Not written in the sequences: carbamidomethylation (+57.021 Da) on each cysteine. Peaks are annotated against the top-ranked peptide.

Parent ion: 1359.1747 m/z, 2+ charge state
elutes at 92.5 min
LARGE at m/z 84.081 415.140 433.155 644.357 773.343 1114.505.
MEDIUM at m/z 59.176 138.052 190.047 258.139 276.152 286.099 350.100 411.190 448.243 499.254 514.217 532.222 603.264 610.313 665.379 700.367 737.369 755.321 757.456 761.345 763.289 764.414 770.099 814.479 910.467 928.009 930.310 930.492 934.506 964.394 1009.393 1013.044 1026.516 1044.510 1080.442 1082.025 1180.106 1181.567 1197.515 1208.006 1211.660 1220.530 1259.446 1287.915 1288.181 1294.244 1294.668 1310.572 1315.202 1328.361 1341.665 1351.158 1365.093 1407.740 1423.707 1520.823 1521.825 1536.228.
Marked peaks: 644.357 y6 | 757.456 y7 +I | 814.479 y8 +G | 1044.510 y10 +DD | 1181.567 y11 +H | 1294.668 y12 +L | 1407.740 y13 +I | 1520.823 y14 +L | 1197.515 b11 | 1310.572 b12 +L | 1026.516 y10-H2O | 84.081 imm K-NH3 | 1521.825 y14+i
Top candidate: (+42.01)-STSELACTYAALILHDDGIPITADK [probable]
Formula: C118H189N29O42S; Theoretical neutral mass: 2716.3266 Da; Precursor mass error: +3.0 ppm; Backbone bonds with an ion: 8 of 24; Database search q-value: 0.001; Measured neutral mass: 2716.335 Da; Residues whose order the peaks leave open: S1-A11, P20-K25

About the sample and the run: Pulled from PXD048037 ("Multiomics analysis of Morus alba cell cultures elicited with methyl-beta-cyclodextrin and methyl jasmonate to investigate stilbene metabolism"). Taxonomy: Morus alba. Recorded for this sample: material: suspension culture cells; extract: total protein, phenol extraction, tryptic digest. The digest was prepared with trypsin. The instrument in this experiment was 6550 iFunnel Q-TOF LC/MS; ions were fragmented by CID.